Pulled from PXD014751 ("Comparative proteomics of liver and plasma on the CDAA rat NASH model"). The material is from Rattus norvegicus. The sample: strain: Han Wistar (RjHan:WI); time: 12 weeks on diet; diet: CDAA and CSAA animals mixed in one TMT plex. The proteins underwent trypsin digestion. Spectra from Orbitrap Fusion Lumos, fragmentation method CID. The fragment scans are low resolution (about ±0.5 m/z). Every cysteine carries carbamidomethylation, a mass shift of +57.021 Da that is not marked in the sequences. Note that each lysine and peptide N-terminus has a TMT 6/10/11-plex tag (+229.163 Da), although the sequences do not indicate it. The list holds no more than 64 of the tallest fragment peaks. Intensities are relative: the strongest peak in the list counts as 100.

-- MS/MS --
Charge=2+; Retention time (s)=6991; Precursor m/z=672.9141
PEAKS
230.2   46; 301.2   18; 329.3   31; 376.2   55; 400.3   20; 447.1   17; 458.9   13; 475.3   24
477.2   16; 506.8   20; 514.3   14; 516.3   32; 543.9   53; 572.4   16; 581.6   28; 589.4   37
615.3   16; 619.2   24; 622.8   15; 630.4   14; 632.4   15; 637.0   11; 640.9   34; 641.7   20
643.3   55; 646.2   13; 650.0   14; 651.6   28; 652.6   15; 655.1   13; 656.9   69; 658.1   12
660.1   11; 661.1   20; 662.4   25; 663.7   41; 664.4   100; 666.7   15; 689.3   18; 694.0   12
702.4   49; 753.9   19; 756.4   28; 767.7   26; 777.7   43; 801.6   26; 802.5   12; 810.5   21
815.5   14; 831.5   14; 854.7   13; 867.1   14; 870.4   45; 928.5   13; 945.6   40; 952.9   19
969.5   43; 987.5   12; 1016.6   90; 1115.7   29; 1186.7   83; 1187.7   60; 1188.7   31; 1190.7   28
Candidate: VANELNVK
Confidence in the match: very strong, 99%
Alternative assignments: nothing close
Calculated mass: 1343.8178 Da
Matched intensity: 37%
Cleavages seen: 7 of 7
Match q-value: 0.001
Measured neutral mass: 1343.814 Da
Annotation:
  301.2 a1
  329.3 b1
  376.2 y1
  400.3 b2
  475.3 y2
  514.3 b3
  589.4 y3
  643.3 b4
  664.4 prec-H2O++
  702.4 y4
  756.4 b5
  831.5 y5
  870.4 b6
  928.5 y6-NH3
  945.6 y6
  969.5 b7
  1016.6 y7